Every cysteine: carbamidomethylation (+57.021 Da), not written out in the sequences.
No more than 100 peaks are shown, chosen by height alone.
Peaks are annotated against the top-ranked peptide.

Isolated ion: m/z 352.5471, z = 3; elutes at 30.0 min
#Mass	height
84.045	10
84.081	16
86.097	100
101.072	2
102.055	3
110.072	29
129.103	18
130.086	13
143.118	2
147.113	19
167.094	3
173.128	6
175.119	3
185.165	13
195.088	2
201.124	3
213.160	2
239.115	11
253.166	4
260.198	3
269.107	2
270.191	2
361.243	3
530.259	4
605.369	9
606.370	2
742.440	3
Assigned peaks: 147.11 [y1], 260.20 [y2], 361.24 [y3], 605.37 [y5], 213.16 [b2], 129.10 [y1-H2O], 130.09 [y1-NH3], 185.17 [a2], 173.13 [int VT-CO], 201.12 [int VT], 239.12 [int TH], 269.11 [int HM], 84.08 [imm(K-NH3)], 86.10 [imm(L/I)], 110.07 [imm(H)], 606.37 [y5 13C]
Peptide call: LVTHMLTIK (prob. 99%)
Mods: none
Explained intensity: 87%
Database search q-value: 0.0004
Precursor neutral mass: 1054.619 Da
Stretches of unproven order: L1-V2, T3-H4, M5-L6

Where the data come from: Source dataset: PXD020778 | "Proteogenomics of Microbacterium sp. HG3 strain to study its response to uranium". Sampled organism(s): Microbacterium sp. Proteins were separated by SDS-PAGE, gel bands were excised and digested with trypsin, and peptides were analysed by nanoLC-MS/MS with a 180-min gradient on a Q Exactive HF. Sample conditions: strain: HG3. enzyme=trypsin. Instrument = Q Exactive HF.